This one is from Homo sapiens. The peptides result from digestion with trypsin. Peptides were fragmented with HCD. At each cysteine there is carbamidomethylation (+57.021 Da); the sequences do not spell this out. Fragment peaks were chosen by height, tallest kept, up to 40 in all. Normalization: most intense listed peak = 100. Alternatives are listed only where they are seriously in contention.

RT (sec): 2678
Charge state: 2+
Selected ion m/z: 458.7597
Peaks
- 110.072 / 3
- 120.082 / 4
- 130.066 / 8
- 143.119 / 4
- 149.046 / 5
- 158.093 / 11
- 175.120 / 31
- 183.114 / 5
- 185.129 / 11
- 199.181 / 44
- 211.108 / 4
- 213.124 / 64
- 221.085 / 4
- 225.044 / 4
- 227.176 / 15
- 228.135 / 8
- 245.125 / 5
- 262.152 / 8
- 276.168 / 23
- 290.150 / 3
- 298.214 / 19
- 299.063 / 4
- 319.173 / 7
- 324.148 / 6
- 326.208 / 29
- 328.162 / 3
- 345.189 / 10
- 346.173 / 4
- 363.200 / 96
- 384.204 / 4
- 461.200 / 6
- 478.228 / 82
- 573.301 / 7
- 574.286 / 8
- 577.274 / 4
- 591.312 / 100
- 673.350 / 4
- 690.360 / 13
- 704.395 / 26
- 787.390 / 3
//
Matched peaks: 175.120 (y1 +R), 262.152 (y2 +S), 363.200 (y3 +T), 478.228 (y4 +D), 591.312 (y5 +L), 704.395 (y6 +L), 213.124 (b2 +[Acetyl]-GL), 326.208 (b3 +L), 158.093 (y1-NH3), 245.125 (y2-NH3), 345.189 (y3-H2O), 346.173 (y3-NH3), 461.200 (y4-NH3), 573.301 (y5-H2O), 574.286 (y5-NH3), 185.129 (a2), 298.214 (a3), 199.181 (int(LL-CO)), 227.176 (int(LL))
Likeliest peptide: [Acetyl]-GLLLDTSR
Posterior probability: 50%
Not ruled out: [Acetyl]-GILIDTSR, probability 50%
The I/L forms fit the peaks equally well.
Precursor neutral mass: 915.505 Da